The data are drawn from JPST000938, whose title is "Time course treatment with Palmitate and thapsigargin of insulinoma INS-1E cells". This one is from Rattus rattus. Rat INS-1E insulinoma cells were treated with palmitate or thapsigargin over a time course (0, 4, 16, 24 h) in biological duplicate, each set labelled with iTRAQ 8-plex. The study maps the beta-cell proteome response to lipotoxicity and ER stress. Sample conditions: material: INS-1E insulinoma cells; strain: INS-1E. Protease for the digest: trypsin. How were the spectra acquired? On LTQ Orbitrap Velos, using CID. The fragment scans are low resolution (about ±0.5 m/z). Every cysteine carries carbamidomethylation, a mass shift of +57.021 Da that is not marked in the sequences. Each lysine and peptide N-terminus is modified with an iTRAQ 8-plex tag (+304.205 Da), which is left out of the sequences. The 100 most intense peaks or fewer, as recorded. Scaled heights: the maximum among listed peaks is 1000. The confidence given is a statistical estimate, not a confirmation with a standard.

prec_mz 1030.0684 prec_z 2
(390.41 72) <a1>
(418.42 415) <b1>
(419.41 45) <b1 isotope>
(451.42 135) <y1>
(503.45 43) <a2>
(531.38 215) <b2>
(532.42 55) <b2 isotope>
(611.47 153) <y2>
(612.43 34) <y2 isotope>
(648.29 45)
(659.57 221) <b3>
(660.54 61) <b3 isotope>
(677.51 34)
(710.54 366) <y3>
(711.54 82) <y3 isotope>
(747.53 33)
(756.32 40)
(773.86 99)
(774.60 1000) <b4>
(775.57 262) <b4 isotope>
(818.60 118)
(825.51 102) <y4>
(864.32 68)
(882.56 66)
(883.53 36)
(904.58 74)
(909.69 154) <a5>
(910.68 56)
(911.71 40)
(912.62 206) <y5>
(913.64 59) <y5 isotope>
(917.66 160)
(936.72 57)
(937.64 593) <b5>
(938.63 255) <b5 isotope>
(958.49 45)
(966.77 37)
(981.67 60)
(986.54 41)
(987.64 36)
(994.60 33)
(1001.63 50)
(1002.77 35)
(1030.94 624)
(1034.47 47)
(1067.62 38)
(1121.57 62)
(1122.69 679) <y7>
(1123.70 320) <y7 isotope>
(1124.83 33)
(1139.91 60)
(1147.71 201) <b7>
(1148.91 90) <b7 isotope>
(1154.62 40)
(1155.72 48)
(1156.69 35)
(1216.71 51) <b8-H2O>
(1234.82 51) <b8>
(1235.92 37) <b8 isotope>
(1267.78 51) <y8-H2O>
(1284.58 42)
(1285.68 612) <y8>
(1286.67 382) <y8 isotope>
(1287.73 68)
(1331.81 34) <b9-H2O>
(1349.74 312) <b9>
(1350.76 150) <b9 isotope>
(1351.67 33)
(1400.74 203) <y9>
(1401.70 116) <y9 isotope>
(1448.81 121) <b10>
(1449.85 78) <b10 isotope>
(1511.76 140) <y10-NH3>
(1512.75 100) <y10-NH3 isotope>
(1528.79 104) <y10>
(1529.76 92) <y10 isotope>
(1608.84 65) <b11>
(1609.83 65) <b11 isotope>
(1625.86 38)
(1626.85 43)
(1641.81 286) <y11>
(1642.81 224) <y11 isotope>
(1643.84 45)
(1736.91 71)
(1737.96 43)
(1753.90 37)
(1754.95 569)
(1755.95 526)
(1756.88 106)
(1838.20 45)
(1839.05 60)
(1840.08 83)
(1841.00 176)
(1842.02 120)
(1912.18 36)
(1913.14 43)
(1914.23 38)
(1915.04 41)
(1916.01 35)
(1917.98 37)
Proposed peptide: LLQDYPISDVCK (confidence 0.99)
Formula: C78[13C]14H151N21[15N]2O27S
Monoisotopic mass: 2058.1281 Da
Explained intensity: 66%
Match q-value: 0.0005
Protein: TBC1 domain family, member 13 (Tbc1d13, A0ABK0LAM5)
Protein positions: 438-449
Measured neutral mass: 2058.122 Da
Residues the ladder does not order: P6-I7